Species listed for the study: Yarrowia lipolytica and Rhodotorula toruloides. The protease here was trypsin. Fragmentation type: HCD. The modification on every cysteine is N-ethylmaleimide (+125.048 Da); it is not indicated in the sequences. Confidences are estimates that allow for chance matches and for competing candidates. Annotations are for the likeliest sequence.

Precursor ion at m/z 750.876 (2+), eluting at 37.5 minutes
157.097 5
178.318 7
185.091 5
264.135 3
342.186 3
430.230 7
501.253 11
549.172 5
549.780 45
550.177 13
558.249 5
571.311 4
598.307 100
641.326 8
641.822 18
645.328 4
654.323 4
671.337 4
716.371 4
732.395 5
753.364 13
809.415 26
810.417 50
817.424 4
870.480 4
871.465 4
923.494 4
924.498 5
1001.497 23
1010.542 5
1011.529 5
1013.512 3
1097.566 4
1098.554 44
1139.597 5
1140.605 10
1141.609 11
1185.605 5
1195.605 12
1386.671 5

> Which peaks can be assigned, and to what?
645.328 [y6], 716.371 [y7], 817.424 [y8], 1001.497 [y10], 501.253 [y10(2+)], 1098.554 [y11], 549.780 [y11(2+)], 1195.605 [y12], 598.307 [y12(2+)], 641.822 [y13(2+)], 157.097 [internal SP-28], 185.091 [internal SP]

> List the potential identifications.
AFSPPPSTAGQDAVR
Confidence in the match: 99%